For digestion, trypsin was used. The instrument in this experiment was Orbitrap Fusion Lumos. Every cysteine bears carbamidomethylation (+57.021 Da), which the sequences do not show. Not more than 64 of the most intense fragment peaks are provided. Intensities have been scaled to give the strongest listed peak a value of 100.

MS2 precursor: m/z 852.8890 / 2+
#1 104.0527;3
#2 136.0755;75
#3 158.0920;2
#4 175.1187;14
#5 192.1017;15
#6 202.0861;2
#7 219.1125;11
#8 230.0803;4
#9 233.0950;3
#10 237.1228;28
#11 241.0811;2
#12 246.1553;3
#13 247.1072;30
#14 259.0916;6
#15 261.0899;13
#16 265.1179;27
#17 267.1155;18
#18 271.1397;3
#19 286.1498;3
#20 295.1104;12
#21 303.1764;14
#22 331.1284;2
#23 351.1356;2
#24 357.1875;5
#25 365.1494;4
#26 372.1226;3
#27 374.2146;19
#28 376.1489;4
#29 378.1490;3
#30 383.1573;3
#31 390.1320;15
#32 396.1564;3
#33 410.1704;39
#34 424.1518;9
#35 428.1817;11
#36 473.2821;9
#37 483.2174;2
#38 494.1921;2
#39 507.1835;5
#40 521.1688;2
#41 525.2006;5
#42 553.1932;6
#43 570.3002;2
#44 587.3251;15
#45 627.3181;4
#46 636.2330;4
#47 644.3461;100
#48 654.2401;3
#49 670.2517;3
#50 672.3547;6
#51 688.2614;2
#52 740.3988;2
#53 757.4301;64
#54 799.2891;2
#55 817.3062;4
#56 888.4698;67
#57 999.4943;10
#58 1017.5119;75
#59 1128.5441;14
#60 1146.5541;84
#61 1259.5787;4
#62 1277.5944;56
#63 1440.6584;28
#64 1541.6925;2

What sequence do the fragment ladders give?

The uncharged mass of the precursor at m/z 852.8890 (2+) is 1703.763 Da.

y series, read from the C-terminus, starting from water plus a proton (19.018):
y1 175.1187: +156.1009 = R
y2 246.1553: +71.0366 = A
y3 303.1764: +57.0211 = G
y4 374.2146: +71.0382 = A
y5 473.2821: +99.0675 = V
y6 587.3251: +114.0430 = N
y7 644.3461: +57.0210 = G
y8 757.4301: +113.0840 = L/I
y9 888.4698: +131.0397 = M
y10 1017.5119: +129.0421 = E
y11 1146.5541: +129.0422 = E
y12 1277.5944: +131.0403 = M
y13 1440.6584: +163.0640 = Y
y14 1541.6925: +101.0341 = T
From the final y ion to the whole peptide (MH+): 163.08 = Y

The b series goes from the N-terminus, and its starting value is a proton (1.007):
b2 265.1179: +264.1106 = tentatively T + Y, order unknown
b3 428.1817: +163.0638 = Y
b5 688.2614: +260.0797 = tentatively E + M, order unknown
b6 817.3062: +129.0448 = E

Spectrum assigned to YTYMEEMLGNVAGAR (calc. 1703.765 Da). These steps cannot tell L from I.

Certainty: secure, 99%
Interpreted peaks:
y1	175.1187
y2	246.1553
y3	303.1764
y4	374.2146
y5	473.2821
y6	587.3251
y7	644.3461
y8	757.4301
y9	888.4698
y10	1017.5119
y11	1146.5541
y12	1277.5944
y13	1440.6584
y14	1541.6925
b2	265.1179
b3	428.1817
b5	688.2614
b6	817.3062
y1-NH3	158.0920
y3-NH3	286.1498
y4-NH3	357.1875
y6-NH3	570.3002
y7-NH3	627.3181
y8-NH3	740.3988
y10-H2O	999.4943
y11-H2O	1128.5441
y12-H2O	1259.5787
b2-H2O	247.1072
b3-H2O	410.1704
b5-H2O	670.2517
b6-H2O	799.2891
a2	237.1228
int ME-CO	233.0950
int EE-H2O	241.0811
int EE	259.0916
int ME	261.0899
int YM-CO	267.1155
int GNV	271.1397
int YM	295.1104
int MEE-H2O	372.1226
int TYM-H2O	378.1490
int MEE	390.1320
int TYM	396.1564
int YME	424.1518
int MEEM	521.1688
int TYME	525.2006
int YMEE	553.1932
Imm-M	104.0527
Imm-Y	136.0755